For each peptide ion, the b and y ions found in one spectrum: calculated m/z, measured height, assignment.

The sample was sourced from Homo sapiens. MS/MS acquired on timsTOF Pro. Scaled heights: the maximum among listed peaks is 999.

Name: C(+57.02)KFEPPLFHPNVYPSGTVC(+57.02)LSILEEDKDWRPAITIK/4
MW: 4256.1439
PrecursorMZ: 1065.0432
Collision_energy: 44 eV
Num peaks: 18
289.133 999 b2
361.245 680 y3
436.201 608 b3
565.244 521 b4
578.784 724 b9²⁺
642.419 521 y6
662.297 782 b5
733.866 695 b12²⁺
815.398 608 b13²⁺
957.520 463 y16²⁺
984.599 739 y8
1014.062 159 y17²⁺
1019.502 463 b8
1099.626 420 y9
1222.646 637 y21²⁺
1314.689 362 y23²⁺
1396.220 420 y24²⁺
1445.755 666 y25²⁺

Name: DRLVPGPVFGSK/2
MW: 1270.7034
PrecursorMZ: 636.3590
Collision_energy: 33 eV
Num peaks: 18
234.145 292 y2
272.135 500 b2
291.166 415 y3
385.219 443 b3
438.235 999 y4
484.288 556 b4
537.303 462 y5
581.341 94 b5
634.356 302 y6
638.362 659 b6
691.377 829 y7
735.415 434 b7
788.430 631 y8
834.483 914 b8
981.552 330 b9
1000.583 113 y10
1038.573 283 b10
1125.605 104 b11

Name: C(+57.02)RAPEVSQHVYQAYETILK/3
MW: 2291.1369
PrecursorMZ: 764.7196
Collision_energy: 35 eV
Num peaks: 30
260.197 194 y2
373.281 167 y3
388.176 343 b3
400.690 158 b7²⁺
464.719 312 b8²⁺
474.329 106 y4
533.248 999 b9²⁺
582.783 577 b10²⁺
603.371 198 y5
614.271 431 b5
664.314 216 b11²⁺
682.864 110 y11²⁺
713.340 44 b6
728.344 216 b12²⁺
763.862 251 b13²⁺
766.435 357 y6
800.372 101 b7
837.472 92 y7
839.944 189 y14²⁺
845.394 198 b14²⁺
909.915 361 b15²⁺
928.431 92 b8
952.991 189 y16²⁺
960.439 194 b16²⁺
965.530 202 y8
988.510 110 y17²⁺
1016.981 264 b17²⁺
1065.489 172 b9
1073.523 194 b18²⁺
1128.594 44 y9

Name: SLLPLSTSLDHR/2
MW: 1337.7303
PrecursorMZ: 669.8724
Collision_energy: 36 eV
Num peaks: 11
312.178 864 y2
314.207 905 b3
411.260 500 b4
427.205 864 y3
540.289 333 y4
627.321 416 y5
728.369 739 y6
815.401 999 y7
928.485 104 y8
1025.537 531 y9
1138.621 114 y10

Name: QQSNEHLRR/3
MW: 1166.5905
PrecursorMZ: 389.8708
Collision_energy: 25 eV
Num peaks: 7
222.656 999 y3²⁺
291.185 597 y4²⁺
355.706 539 y5²⁺
412.728 609 y6²⁺
456.244 666 y7²⁺
497.247 712 b8²⁺
520.273 539 y8²⁺

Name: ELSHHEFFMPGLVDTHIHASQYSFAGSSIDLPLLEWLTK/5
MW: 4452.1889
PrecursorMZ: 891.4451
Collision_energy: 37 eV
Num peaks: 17
440.701 725 b7²⁺
467.225 370 b4
500.297 999 y8²⁺
547.324 561 y4
556.839 766 y9²⁺
676.366 684 y5
789.451 150 y6
880.395 301 b7
995.978 137 b17²⁺
999.587 780 y8
1027.463 794 b8
1064.507 725 b18²⁺
1143.542 575 b20²⁺
1158.504 616 b9
1207.571 150 b21²⁺
1227.698 438 y10
1289.103 150 b22²⁺

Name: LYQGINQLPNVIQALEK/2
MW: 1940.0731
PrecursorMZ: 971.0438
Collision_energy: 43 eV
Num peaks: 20
276.155 362 y2
277.155 480 b2
389.239 774 y3
405.213 862 b3
460.277 450 y4
462.235 450 b4
575.319 548 b5
588.335 735 y5
689.362 490 b6
701.419 999 y6
800.488 852 y7
817.420 225 b7
914.531 529 y8
930.504 578 b8
1011.583 940 y9
1124.667 627 y10
1240.668 548 b11
1252.726 539 y11
1366.769 225 y12
1536.874 568 y14

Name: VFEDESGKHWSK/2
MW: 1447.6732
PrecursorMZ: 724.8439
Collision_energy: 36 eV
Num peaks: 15
234.145 760 y2
247.144 999 b2
376.187 597 b3
420.224 467 y3
491.214 543 b4
557.283 782 y4
620.256 250 b5
685.378 500 y5
742.399 141 y6
829.432 640 y7
892.405 413 b8
958.474 434 y8
1073.501 304 y9
1202.544 348 y10
1215.543 500 b10

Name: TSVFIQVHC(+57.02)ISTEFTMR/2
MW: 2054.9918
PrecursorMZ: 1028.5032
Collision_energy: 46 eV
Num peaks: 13
288.155 999 b3
306.159 720 y2
407.207 128 y3
435.224 395 b4
548.308 360 b5
775.435 418 b7
871.398 697 y7
912.494 128 b8
984.482 511 y8
1072.524 279 b9
1144.513 151 y9
1272.641 604 b11
1281.571 453 y10

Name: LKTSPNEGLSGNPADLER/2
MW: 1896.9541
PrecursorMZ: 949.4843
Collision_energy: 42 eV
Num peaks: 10
343.234 999 b3
417.246 161 y3
527.319 161 b5
700.362 500 y6
770.404 338 b7
871.427 177 y8
940.510 451 b9
958.459 161 y9
1128.564 210 y11
1468.703 935 y14

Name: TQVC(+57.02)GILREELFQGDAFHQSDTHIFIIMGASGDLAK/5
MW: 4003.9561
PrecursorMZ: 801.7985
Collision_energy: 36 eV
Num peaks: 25
230.114 548 b2
329.182 814 b3
331.234 177 y3
481.752 354 y10²⁺
503.282 250 y5
529.277 346 b9²⁺
538.294 81 y11²⁺
546.234 81 b5
590.314 338 y6
593.798 290 b10²⁺
650.340 395 b11²⁺
659.318 226 b6
661.352 717 y7
718.373 999 y8
772.402 177 b7
816.414 500 b14²⁺
849.413 419 y9
888.453 274 y17²⁺
952.483 185 y18²⁺
962.498 411 y10
1021.012 290 y19²⁺
1075.582 201 y11
1186.589 89 b10
1222.650 338 y12
1267.092 250 b22²⁺

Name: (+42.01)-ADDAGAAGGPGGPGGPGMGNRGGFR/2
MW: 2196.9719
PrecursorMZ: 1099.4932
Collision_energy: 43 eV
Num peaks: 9
415.146 719 b4
472.167 719 b5
543.205 350 b6
614.242 245 b7
671.263 193 b8
728.285 999 b9
1093.454 438 b14
1162.553 421 y12
1259.606 508 y13

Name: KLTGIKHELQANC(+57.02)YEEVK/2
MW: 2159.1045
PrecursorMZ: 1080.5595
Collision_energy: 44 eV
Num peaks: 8
375.224 200 y3
400.255 369 b4
504.266 753 y4
513.340 169 b5
641.434 999 b6
778.493 384 b7
907.536 384 b8
1148.679 645 b10

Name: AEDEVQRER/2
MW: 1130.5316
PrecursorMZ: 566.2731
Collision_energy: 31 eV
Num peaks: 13
201.087 702 b2
304.162 578 y2
316.114 812 b3
445.157 702 b4
460.263 874 y3
544.225 812 b5
588.321 640 y4
687.390 874 y5
816.432 484 y6
828.385 859 b7
931.459 156 y7
957.427 999 b8
1060.502 156 y8